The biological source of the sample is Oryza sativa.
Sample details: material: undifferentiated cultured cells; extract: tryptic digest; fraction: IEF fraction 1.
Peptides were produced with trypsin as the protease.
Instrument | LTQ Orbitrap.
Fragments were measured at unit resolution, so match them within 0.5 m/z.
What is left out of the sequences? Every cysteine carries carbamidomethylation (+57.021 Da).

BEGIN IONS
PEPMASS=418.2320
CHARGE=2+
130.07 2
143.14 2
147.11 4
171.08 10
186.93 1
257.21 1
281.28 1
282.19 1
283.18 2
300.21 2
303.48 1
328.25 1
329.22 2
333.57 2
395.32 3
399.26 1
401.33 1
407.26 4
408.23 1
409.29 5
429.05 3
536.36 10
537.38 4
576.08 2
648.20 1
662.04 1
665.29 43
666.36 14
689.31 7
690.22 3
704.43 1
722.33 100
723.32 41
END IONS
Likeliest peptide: IGEEFLK
P(correct): 99%
Modified residues: none; Calculated mass: 834.4487 Da; Mass error: +0.9 ppm; Explained intensity: 91%; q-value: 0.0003; Source protein: Os02g0116900 protein (Os02g0116900, Q6ZGM1); Neutral mass: 834.449 Da; Residues whose order the peaks leave open: F5-L6
Identified fragments: y1 at 147.11 | b2 at 171.08 | b3-NH3 at 283.18 | b3 at 300.21 | y3 at 407.26 | y3+i at 408.23 | p-H2O²⁺ at 409.29 | b4 at 429.05 | y4 at 536.36 | y4+i at 537.38 | y5 at 665.29 | y5+i at 666.36 | b6 at 689.31 | b6+i at 690.22 | y6 at 722.33 | y6+i at 723.32